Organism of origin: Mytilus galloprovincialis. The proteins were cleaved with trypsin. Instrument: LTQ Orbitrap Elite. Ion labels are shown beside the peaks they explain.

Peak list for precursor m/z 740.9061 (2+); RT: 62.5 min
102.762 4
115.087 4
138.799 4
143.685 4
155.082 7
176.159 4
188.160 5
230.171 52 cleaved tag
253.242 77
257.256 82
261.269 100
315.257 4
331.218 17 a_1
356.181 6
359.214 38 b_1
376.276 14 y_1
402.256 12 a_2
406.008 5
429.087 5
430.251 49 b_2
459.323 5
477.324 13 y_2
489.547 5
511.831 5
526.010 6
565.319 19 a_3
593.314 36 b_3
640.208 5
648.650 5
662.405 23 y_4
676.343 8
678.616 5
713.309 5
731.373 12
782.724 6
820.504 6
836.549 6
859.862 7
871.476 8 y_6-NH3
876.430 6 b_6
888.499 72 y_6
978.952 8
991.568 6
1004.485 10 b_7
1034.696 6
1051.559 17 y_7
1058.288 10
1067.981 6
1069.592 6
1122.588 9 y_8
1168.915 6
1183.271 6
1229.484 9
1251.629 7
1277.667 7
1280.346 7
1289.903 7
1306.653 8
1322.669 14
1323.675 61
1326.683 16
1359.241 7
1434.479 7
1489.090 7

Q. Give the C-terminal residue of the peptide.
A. The residue is lysine (K).

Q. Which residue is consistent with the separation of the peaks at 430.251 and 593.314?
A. With a residue mass of 163.063, tyrosine (Y) matches the gap of 163.063.

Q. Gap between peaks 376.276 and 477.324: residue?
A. Peak-to-peak difference 101.048; matches threonine (T), residue mass 101.048.

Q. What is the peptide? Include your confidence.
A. (tmt)-EAYPEGQTK(tmt) 99%

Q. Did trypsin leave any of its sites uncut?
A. Missed cleavages: none.

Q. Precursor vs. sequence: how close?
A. The theoretical m/z is 740.9060, which gives an error of +0.1 ppm.